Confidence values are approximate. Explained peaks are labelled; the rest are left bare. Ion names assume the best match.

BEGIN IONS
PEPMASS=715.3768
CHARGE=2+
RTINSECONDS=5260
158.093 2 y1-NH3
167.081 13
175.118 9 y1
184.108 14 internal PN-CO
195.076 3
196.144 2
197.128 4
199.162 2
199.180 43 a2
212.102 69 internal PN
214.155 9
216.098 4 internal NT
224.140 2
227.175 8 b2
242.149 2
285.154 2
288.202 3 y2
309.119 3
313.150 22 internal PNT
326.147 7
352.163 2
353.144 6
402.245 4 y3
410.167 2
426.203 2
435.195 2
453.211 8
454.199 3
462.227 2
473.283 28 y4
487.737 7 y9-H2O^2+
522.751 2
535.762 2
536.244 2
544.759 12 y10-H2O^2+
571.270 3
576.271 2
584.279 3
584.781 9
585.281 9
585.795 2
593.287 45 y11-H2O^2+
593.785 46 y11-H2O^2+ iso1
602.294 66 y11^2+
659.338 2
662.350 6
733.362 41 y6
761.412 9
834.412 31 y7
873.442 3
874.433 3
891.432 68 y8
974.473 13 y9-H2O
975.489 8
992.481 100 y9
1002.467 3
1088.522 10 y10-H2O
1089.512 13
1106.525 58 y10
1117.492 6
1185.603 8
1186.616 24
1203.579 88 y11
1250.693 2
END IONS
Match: LIPNTGTMEANLR
ID confidence: 99%
PTMs: none
Formula: C60H104N18O20S
Matched intensity: 80%
Backbone bonds with an ion: 10 of 12
Measured neutral mass: 1428.739 Da
Stretches of unproven order: M8-E9

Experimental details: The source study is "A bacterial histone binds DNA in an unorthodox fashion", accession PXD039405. The sample: organism: Bdellovibrio bacteriovorus; material: cells; extract: whole cell extract; method: Q Exactive, HCD, 120 min gradient. Proteins were digested with trypsin. Fragmented by HCD.